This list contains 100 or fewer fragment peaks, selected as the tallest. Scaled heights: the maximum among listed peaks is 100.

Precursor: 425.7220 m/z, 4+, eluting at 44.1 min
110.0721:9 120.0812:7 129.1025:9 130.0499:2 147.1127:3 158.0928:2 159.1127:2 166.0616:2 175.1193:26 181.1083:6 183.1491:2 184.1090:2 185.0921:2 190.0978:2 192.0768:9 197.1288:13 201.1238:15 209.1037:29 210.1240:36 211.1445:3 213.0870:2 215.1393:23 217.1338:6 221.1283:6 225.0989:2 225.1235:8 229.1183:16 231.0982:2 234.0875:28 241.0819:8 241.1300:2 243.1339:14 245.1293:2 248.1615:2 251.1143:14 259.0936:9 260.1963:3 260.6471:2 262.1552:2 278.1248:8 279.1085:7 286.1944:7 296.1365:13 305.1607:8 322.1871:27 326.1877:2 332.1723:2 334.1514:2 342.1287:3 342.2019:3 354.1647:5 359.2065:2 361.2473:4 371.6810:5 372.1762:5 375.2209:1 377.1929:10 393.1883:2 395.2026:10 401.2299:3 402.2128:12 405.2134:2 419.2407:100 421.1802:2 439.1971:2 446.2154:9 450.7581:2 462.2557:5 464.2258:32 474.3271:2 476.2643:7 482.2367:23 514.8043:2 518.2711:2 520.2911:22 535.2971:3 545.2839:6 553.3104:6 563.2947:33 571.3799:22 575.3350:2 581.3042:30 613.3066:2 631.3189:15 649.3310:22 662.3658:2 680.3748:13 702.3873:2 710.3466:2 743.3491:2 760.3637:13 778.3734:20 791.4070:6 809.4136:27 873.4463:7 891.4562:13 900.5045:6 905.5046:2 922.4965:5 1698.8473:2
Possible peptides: {"AHSVSVVELEETPFR": "99%"}
Formula: C75H118N20O25 | Calculated monoisotopic mass: 1698.8577 Da | Precursor error: +0.7 ppm | Intensity explained: 76% | Source protein: Apoptosis-inducing factor 3 (AIFM3, Q96NN9) | Precursor neutral mass: 1698.859 Da | Order not fixed by the main ion series: A1-H2
Ion assignments: 110.0721 (Imm-H), 120.0812 (Imm-F), 158.0928 (y1-NH3), 175.1193 (y1), 181.1083 (a2), 201.1238 (internal VE-CO), 209.1037 (b2), 210.1240 (y3++), 213.0870 (internal ET-H2O), 215.1393 (internal EL-CO), 217.1338 (internal PF-CO), 225.0989 (internal HS), 225.1235 (internal EL-H2O), 229.1183 (internal VE), 231.0982 (internal ET), 241.0819 (internal EE-H2O), 243.1339 (internal EL), 245.1293 (internal PF), 259.0936 (internal EE), 260.6471 (y4++), 278.1248 (b3-H2O), 296.1365 (b3), 305.1607 (y2-NH3), 322.1871 (y2), 342.2019 (internal VEL), 354.1647 (internal ELE-H2O), 372.1762 (internal ELE), 377.1929 (b4-H2O), 395.2026 (b4), 401.2299 (y3-H2O), 402.2128 (y3-NH3), 405.2134 (b8++), 419.2407 (y3), 464.2258 (b5-H2O), 482.2367 (b5), 520.2911 (y4), 553.3104 (a6), 563.2947 (b6-H2O), 581.3042 (b6), 631.3189 (y5-H2O), 649.3310 (y5), 662.3658 (b7-H2O), 680.3748 (b7), 760.3637 (y6-H2O), 778.3734 (y6), 791.4070 (b8-H2O), 809.4136 (b8), 873.4463 (y7-H2O), 891.4562 (y7), 922.4965 (b9)

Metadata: Taxonomy: Homo sapiens. Proteolysis: trypsin. These are HCD spectra.